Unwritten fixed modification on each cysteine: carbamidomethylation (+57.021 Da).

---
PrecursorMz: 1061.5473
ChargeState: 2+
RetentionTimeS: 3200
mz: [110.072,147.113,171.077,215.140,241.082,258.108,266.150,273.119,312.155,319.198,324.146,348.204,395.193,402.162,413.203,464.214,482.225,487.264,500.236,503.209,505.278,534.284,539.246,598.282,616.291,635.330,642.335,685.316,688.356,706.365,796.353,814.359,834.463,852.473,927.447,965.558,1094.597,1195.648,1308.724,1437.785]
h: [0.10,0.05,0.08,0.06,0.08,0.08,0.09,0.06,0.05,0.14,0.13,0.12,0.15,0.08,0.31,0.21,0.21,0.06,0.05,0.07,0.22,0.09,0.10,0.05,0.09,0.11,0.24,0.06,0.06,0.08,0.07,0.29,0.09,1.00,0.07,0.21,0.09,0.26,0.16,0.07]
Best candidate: [Gln->pyro-Glu]-QSLTSGQELTEIPIHWTAK (99%)
Modified residues: cyclisation to pyroglutamate on the N-terminus; Precursor mass error: +2.7 ppm; Explained intensity: 89%; Backbone bonds with an ion: 13 of 18; Source protein: Dipeptidase 2 (DPEP2, Q9H4A9); Protein positions: 437-455; Protein's organism: Homo sapiens; Stretches of unproven order: Q1-L3, G6-Q7, P13-I14, T17-A18
Interpreted peaks: 110.072 (imm. H), 147.113 (y1), 171.077 (a2), 215.140 (LT internal), 258.108 (QE internal), 273.119 (SGQ internal), 312.155 (b3), 319.198 (y3), 324.146 (HW internal), 348.204 (PIH internal), 395.193 (b4-H2O), 402.162 (SGQE internal), 413.203 (b4), 482.225 (b5-H2O), 487.264 (y4-H2O), 500.236 (b5), 505.278 (y4), 534.284 (PIHW internal), 539.246 (b6-H2O), 635.330 (PIHWT internal), 642.335 (y5), 685.316 (b7), 706.365 (PIHWTA internal), 796.353 (b8-H2O), 814.359 (b8), 834.463 (y7-H2O), 852.473 (y7), 927.447 (b9), 965.558 (y8), 1094.597 (y9), 1195.648 (y10), 1308.724 (y11), 1437.785 (y12)

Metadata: Taxon: Homo sapiens. Cleavage enzyme: trypsin. How were the ions fragmented? By HCD.